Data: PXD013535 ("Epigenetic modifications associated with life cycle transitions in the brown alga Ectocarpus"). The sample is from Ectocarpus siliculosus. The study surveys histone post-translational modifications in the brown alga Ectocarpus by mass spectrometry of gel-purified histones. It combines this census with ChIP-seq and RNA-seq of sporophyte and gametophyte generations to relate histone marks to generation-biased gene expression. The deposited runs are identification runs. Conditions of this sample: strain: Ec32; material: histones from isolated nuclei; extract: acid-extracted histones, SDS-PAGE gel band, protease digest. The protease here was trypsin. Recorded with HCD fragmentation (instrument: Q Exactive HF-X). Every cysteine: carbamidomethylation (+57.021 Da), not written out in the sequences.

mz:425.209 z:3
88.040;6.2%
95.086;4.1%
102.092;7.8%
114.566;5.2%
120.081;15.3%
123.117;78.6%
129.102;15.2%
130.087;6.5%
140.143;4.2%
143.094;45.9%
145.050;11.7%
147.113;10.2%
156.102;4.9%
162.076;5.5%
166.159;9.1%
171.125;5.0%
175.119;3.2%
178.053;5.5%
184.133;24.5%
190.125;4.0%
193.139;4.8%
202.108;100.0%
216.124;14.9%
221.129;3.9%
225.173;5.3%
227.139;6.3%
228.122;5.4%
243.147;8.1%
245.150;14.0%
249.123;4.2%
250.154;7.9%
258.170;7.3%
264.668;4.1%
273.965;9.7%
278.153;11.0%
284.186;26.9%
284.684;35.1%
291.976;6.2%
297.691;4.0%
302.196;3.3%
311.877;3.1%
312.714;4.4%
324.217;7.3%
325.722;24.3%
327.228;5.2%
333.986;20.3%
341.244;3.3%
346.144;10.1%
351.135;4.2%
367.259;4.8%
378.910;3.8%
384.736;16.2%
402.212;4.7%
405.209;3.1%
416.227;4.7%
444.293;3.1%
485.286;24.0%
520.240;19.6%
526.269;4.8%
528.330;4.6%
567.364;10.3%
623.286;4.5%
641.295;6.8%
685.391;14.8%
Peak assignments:
ion	m/z
y1 +K	147.113
y2 +M	278.153
y4 +TF	526.269
y5 +D	641.295
b3 +KFE	405.209
b4 +D	520.240
y1-H2O	129.102
y1-NH3	130.087
y5-H2O	623.286
D immonium	88.040
F immonium	120.081
Candidate: KFEDIDTFMK
Reliability: 90%
Bond coverage: 6 of 9; Protein: Uncharacterized protein (Esi_0003_0221, D7FW46)